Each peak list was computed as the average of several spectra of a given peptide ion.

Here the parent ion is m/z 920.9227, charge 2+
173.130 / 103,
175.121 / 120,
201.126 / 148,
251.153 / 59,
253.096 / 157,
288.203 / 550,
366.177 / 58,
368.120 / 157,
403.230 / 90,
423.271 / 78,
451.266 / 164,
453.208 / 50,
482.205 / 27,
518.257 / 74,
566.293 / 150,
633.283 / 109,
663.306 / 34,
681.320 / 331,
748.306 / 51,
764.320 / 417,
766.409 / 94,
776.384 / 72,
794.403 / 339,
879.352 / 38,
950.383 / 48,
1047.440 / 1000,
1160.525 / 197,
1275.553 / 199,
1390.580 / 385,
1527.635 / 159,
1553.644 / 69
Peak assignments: 175.121 -> y1, 288.203 -> y2, 403.230 -> y3, 518.257 -> y4, 633.283 -> y5, 748.306 -> y6, 879.352 -> y7, 950.383 -> y8, 1047.440 -> y9, 1160.525 -> y10, 1275.553 -> y11, 1390.580 -> y12, 1527.635 -> y13, 764.320 -> y13++, 201.126 -> b2, 451.266 -> b4, 566.293 -> b5, 681.320 -> b6, 794.403 -> b7, 1553.644 -> b14, 663.306 -> b6-H2O, 173.130 -> a2, 423.271 -> a4, 766.409 -> a7, 251.153 -> int. IH, 253.096 -> int. HD, 366.177 -> int. IHD, 368.120 -> int. HDD
Proposed peptides:
1) SLIHDDLPAMDDDDLR: 99%
Molecular formula: C76H121N21O30S; Theoretical neutral mass: 1839.8309 Da; Share of listed intensity explained: 97%

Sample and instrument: The sample under study is from Escherichia coli. For these spectra the fragmentation method was HCD.